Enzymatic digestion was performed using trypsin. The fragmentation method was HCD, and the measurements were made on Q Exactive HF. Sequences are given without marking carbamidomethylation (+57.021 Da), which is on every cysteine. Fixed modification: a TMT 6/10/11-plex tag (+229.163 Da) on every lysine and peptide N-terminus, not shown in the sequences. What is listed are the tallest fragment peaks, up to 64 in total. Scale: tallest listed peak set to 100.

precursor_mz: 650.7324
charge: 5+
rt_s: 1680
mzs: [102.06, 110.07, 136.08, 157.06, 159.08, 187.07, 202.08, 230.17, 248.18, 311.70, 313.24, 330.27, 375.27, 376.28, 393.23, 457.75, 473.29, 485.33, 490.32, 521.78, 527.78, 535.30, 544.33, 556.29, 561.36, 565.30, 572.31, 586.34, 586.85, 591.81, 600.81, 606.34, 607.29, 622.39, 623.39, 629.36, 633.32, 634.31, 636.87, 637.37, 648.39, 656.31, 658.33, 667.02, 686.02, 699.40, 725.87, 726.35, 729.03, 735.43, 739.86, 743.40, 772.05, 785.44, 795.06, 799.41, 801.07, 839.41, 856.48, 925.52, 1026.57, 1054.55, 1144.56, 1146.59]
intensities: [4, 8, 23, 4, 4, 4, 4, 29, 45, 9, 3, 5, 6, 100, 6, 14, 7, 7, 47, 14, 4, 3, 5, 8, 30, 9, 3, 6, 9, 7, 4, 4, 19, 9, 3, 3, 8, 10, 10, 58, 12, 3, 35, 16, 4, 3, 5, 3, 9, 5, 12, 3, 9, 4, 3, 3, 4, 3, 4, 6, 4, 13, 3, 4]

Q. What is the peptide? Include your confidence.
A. AIAHYEQSADYYKGEESNSSANK (99%)

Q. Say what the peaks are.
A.
376.28	y1
490.32	y2
561.36	y3
648.39	y4
735.43	y5
485.33	b3
622.39	b4
311.70	b4(2+)
785.44	b5
393.23	b5(2+)
457.75	b6(2+)
521.78	b7(2+)
565.30	b8(2+)
600.81	b9(2+)
658.33	b10(2+)
739.86	b11(2+)
667.02	b13(3+)
686.02	b14(3+)
729.03	b15(3+)
772.05	b16(3+)
801.07	b17(3+)
473.29	y2-17
544.33	y3-17
556.29	b8-18(2+)
591.81	b9-18(2+)
159.08	internal SA
187.07	internal AD
202.08	internal SN
102.06	imm E
110.07	imm H
136.08	imm Y
230.17	whole tag

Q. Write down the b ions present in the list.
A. b3, b4, b5, b6, b7, b8, b9, b10, b11, b13, b14, b15, b16 and b17.

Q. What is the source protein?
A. Alpha-soluble NSF attachment protein (Napa, P54921), residues 141 to 163.

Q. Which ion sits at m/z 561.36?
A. The ion y3 accounts for m/z 561.36: the last 3 residues (ANK), charge 1+.

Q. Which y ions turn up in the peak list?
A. y1, y2, y3, y4 and y5.